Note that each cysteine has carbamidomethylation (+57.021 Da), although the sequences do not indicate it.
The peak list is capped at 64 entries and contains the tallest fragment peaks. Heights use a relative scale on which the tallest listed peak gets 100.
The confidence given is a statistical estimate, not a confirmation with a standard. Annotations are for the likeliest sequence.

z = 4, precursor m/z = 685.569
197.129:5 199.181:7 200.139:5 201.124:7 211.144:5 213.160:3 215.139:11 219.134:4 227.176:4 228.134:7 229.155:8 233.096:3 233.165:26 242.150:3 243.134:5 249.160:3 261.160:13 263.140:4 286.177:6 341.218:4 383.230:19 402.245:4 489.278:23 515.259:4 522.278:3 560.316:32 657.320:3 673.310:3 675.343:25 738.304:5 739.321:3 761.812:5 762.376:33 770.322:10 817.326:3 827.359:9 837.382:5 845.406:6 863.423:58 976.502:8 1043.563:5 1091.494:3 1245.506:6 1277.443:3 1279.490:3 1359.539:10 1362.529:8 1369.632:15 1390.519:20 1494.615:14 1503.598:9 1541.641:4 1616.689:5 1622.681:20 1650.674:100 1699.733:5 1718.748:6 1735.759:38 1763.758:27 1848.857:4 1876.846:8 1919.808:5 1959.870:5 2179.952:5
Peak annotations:
  402.25 y3 +NIR
  489.28 y4 +S
  560.32 y5 +A
  675.34 y6 +D
  762.38 y7 +S
  863.42 y8 +T
  976.50 y9 +I
  261.16 b2 +FL
  1245.51 b10
  1650.67 b13 +NYQ
  1763.76 b14 +L
  1876.85 b15 +I
  2179.95 b18 +TSD
  845.41 y8-H2O
  1959.87 b16-H2O
  233.17 a2
  1622.68 a13
  1735.76 a14
  1848.86 a15
  197.13 int IT-H2O
  199.18 int LL-CO
  200.14 int NI-CO
  215.14 int IT
  227.18 int LL
  228.13 int NI
  242.15 int QL
Peptide candidates:
#1 FLLYTNENPDNYQLITSDASNIR plus a calcium ion in place of two protons (+37.947 Da), site not determined 90%

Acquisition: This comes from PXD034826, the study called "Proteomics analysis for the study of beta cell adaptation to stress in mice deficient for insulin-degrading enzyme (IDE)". In terms of species, the sample is from Mus musculus. Conditions of this sample: strain: NOD; material: pancreatic islets. The digest was prepared with trypsin. MS used: timsTOF. Processing: isotope clusters collapsed and converted to charge 1; other peaks left as measured.